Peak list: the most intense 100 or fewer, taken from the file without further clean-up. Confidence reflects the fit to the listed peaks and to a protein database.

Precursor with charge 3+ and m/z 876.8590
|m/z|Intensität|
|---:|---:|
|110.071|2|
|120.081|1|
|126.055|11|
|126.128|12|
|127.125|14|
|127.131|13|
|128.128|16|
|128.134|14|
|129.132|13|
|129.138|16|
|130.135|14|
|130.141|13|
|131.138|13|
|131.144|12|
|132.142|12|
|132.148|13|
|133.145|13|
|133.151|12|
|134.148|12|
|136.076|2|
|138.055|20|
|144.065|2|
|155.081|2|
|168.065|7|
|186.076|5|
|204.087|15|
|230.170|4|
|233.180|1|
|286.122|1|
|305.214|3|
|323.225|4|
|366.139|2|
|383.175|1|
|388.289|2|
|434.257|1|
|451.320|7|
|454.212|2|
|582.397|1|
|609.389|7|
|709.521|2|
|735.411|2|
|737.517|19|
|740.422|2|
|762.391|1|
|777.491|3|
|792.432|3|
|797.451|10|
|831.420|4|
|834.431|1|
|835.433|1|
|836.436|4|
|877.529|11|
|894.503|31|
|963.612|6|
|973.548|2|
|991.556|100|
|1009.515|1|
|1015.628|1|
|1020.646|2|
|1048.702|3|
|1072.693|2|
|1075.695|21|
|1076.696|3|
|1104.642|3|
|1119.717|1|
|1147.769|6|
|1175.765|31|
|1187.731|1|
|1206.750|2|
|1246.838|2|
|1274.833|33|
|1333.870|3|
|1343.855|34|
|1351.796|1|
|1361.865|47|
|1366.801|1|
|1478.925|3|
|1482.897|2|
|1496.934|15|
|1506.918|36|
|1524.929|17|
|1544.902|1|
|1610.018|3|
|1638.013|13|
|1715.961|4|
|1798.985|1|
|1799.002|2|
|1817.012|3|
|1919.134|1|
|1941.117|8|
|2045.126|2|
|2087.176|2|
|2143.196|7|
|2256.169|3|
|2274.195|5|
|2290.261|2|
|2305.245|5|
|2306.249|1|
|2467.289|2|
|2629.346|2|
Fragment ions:
451.320	y1 +K[TMTpro]
609.389	y3 +AS
797.451	y5 +GM
894.503	y6 +P
991.556	y7 +P
1104.642	y8 +L
737.517	b1 +[TMTpro]-K[TMTpro]
963.612	b3 +PE
1175.765	b5 +LV
1274.833	b6 +V
1361.865	b7 +S
1524.929	b8 +Y
1638.013	b9 +L
973.548	y7-H2O
1343.855	b7-H2O
1506.918	b8-H2O
709.521	a1
1147.769	a5
1246.838	a6
1333.870	a7
1496.934	a8
1610.018	a9
155.081	int PG
286.122	int PGM
383.175	int PPGM
454.212	int PPGMA
136.076	imm(Y)
305.214	intact tag
126.128	reporter
127.125	reporter
127.131	reporter
128.128	reporter
128.134	reporter
129.132	reporter
129.138	reporter
130.135	reporter
130.141	reporter
131.138	reporter
131.144	reporter
132.142	reporter
132.148	reporter
133.145	reporter
133.151	reporter
134.148	reporter
Peptide: [TMTpro]-K[TMTpro]PELVVSYLPPGMASK[TMTpro]
Match probability: 0.99
Error: +0.4 ppm | Bonds covered: 11 of 15 | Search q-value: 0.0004 | Protein: General transcription factor II-I (Gtf2i, Q5U2Y1) | Location: 626-641 | Protein's organism: Rattus norvegicus | Neutral mass: 2627.555 Da | Order not fixed by the main ion series: P2-E3, L4-V5, G12-M13, A14-S15

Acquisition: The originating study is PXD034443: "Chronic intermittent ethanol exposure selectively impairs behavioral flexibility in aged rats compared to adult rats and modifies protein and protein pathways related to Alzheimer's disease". This one is from Rattus norvegicus. Sample details: material: hippocampus; time: young adult (8 weeks old at start); tmt mix: ethanol gavage and water gavage rats; fraction: 19. Digest: trypsin. Mass spectrometer: Q Exactive HF.